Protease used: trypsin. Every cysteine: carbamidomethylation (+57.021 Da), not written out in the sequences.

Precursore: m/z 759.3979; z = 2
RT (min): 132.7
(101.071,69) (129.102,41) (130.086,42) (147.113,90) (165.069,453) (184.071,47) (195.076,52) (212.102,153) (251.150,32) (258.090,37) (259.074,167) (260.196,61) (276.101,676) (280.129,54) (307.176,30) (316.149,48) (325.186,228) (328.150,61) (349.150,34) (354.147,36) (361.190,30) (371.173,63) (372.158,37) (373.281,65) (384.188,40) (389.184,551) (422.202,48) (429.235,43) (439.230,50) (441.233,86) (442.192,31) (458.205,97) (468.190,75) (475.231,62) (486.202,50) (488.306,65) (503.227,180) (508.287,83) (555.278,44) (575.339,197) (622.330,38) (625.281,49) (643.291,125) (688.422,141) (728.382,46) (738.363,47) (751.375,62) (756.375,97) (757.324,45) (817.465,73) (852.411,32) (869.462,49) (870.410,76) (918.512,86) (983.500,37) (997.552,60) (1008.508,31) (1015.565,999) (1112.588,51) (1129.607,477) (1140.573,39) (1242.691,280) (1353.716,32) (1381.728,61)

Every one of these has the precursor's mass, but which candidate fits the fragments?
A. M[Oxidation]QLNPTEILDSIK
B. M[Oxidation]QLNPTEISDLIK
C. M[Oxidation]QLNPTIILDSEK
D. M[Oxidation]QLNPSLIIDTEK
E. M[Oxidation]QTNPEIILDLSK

Answer: B
Matching b and y ions: 13 for A, 15 for B, 10 for C, 9 for D and 5 for E.

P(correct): 0.99
Matched peaks: [(101.071, "immonium Q"), (129.102, "y1-H2O"), (130.086, "y1-NH3"), (147.113, "y1"), (212.102, "b2-CH4SO"), (258.090, "b2-H2O"), (259.074, "b2-NH3"), (260.196, "y2"), (276.101, "b2"), (316.149, "internal ISD"), (325.186, "b3-CH4SO"), (328.150, "internal PTE"), (361.190, "a3"), (371.173, "b3-H2O"), (372.158, "b3-NH3"), (373.281, "y3"), (389.184, "b3"), (429.235, "internal ISDL"), (439.230, "b4-CH4SO"), (441.233, "internal PTEI"), (442.192, "internal NPTE"), (475.231, "a4"), (486.202, "b4-NH3"), (488.306, "y4"), (503.227, "b4"), (508.287, "y9^2"), (575.339, "y5"), (643.291, "internal PTEISD"), (688.422, "y6"), (817.465, "y7"), (918.512, "y8"), (997.552, "y9-H2O"), (1015.565, "y9"), (1112.588, "y10-NH3"), (1129.607, "y10"), (1242.691, "y11"), (1353.716, "y12-NH3")]